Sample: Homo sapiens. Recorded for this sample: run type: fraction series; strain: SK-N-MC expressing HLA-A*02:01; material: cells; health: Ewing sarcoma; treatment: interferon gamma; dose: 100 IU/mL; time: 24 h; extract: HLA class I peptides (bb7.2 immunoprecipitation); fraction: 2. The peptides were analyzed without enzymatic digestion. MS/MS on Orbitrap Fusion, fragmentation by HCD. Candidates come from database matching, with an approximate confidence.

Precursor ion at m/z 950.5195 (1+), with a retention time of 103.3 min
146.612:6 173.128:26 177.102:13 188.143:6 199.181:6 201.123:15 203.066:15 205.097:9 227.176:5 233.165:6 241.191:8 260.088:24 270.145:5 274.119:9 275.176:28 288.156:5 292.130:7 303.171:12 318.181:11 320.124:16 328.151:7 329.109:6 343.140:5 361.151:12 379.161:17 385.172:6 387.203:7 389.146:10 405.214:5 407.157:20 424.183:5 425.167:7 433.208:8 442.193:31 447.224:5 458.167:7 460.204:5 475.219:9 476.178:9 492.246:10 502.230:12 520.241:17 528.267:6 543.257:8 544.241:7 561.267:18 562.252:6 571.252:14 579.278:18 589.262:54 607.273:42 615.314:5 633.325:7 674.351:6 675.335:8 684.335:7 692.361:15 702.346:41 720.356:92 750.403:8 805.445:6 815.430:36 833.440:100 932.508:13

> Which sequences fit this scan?
SLSDGFIIV [0.99]

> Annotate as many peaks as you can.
{"833.440": "b8", "720.356": "b7", "589.262": "b6-H2O", "607.273": "b6", "702.346": "b7-H2O", "815.430": "b8-H2O", "442.193": "b5-H2O", "173.128": "a2", "260.088": "int. SDG", "407.157": "int. SDGF", "579.278": "a6", "320.124": "int. DGF", "201.123": "b2", "692.361": "a7", "203.066": "int. SD", "177.102": "int. GF-CO", "932.508": "prec-H2O", "318.181": "int. GFI", "205.097": "int. GF", "433.208": "int. DGFI", "750.403": "y7", "385.172": "b4-H2O", "199.181": "int. II-CO", "805.445": "a8", "460.204": "b5", "227.176": "int. II", "288.156": "b3"}